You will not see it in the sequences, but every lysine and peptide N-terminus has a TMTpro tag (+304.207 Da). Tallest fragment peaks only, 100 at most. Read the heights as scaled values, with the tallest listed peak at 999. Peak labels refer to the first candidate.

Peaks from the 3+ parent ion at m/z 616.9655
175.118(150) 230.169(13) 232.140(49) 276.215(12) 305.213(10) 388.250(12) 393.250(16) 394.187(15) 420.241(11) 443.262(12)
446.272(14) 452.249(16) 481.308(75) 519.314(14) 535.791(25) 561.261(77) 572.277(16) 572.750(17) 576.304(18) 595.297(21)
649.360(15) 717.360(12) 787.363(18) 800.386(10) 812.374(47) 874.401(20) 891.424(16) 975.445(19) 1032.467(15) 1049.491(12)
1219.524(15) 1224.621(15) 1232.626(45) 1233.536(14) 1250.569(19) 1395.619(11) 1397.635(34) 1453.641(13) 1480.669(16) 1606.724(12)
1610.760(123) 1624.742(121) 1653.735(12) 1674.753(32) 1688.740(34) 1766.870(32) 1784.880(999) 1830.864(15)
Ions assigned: 175.118 -> y1 +R | 561.261 -> y5 | 717.360 -> y6 +R | 891.424 -> y8 +SS | 1049.491 -> y10 +GT | 1250.569 -> y13 +GGS | 1397.635 -> y14 +F | 452.249 -> b1 +M[Oxidation] | 800.386 -> b5 | 1674.753 -> b14 | 787.363 -> y7-NH3 | 394.187 -> y7-NH3++ | 874.401 -> y8-NH3 | 975.445 -> y9-NH3 | 1032.467 -> y10-NH3 | 1233.536 -> y13-NH3 | 649.360 -> b4-CH4SO | 1224.621 -> b10-CH4SO | 1610.760 -> b14-CH4SO | 305.213 -> whole tag
Putative peptide: M[Oxidation]FGGSGTSSRPSSN[Deamidated]R (prob. 98%)
PTMs: oxidation on M1 and deamidation on N14
Theoretical neutral mass: 1847.8757 Da
Error: -0.5 ppm
Intensity explained: 27%
Bond coverage: 7 of 14
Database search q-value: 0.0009
Residues the ladder does not order: G3-S5, G6-T7, P11-N14

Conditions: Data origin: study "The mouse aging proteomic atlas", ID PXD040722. Species: Mus musculus. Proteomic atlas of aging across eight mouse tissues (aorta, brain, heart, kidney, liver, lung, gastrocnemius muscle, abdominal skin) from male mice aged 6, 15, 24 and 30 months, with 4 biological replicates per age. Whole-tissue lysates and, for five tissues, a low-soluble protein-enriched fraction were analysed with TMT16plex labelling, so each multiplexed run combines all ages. Sample details: strain: C57BL/6J; genotype: wild type; mixed in run: ages 6, 15, 24 and 30 months. The digestion used trypsin. Acquisition instrument: Orbitrap Fusion Lumos.